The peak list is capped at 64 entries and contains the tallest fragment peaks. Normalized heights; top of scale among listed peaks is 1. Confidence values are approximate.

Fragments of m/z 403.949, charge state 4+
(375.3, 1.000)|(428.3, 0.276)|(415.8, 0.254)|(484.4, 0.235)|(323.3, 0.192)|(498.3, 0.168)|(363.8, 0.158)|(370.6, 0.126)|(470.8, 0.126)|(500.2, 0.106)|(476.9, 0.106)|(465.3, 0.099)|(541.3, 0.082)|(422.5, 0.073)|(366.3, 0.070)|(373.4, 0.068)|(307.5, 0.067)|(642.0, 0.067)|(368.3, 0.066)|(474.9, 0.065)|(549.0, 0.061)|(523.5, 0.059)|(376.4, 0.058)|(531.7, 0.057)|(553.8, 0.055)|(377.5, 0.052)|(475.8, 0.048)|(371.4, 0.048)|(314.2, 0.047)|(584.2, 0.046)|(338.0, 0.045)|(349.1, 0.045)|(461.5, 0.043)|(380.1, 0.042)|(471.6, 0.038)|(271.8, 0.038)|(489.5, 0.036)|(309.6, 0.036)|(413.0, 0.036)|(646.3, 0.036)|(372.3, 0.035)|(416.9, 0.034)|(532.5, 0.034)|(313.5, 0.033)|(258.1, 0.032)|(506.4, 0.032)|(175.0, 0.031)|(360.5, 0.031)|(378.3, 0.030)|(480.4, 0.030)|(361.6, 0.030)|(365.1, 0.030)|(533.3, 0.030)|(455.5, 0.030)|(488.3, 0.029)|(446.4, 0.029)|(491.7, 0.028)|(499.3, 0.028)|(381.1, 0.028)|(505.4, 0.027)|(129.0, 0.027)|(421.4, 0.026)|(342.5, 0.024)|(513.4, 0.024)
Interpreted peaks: none made
Possible identities: unidentified

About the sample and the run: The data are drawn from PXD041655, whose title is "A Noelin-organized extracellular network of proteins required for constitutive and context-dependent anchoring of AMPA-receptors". Species in the dataset: Mus musculus and Rattus norvegicus. Sample details: method: Orbitrap Elite, nanoLC-MS/MS, CID top-10, positive; genotype: wild type; treatment: affinity purification with anti-GluA1-4 antibody mix. Enzymatic digestion was performed using trypsin. For these spectra the fragmentation method was CID. The fragment scans are low resolution (about ±0.5 m/z).